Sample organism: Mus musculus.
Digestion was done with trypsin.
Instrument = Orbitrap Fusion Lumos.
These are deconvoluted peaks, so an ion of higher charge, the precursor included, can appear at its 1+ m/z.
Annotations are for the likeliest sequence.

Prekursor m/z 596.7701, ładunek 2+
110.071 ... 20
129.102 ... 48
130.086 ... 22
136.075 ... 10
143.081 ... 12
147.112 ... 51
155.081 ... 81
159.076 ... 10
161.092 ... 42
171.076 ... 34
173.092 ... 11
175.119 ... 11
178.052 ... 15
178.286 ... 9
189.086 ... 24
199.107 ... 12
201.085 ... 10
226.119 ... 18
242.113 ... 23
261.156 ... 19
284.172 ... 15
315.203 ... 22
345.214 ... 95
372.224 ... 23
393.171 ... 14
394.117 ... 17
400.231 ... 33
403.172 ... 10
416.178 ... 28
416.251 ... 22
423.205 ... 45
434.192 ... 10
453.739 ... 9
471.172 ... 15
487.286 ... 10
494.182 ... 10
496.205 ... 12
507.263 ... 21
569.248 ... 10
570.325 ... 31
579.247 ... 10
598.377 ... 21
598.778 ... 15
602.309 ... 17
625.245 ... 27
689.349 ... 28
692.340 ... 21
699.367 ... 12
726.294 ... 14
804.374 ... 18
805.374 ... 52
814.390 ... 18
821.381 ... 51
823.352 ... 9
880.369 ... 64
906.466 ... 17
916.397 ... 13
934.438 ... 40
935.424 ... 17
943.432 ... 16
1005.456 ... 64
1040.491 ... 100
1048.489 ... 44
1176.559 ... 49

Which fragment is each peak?
* 147.112 = y1
* 345.214 = y3
* 416.251 = y4
* 487.286 = y5
* 602.309 = y6
* 689.349 = y7
* 804.374 = y8
* 189.086 = b2
* 129.102 = y1-H2O
* 130.086 = y1-NH3
* 916.397 = y9-NH3
* 171.076 = b2-H2O
* 242.113 = b3-H2O
* 161.092 = a2

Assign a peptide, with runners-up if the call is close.
TSAEDSDAAPTK
Assignment confidence: 0.99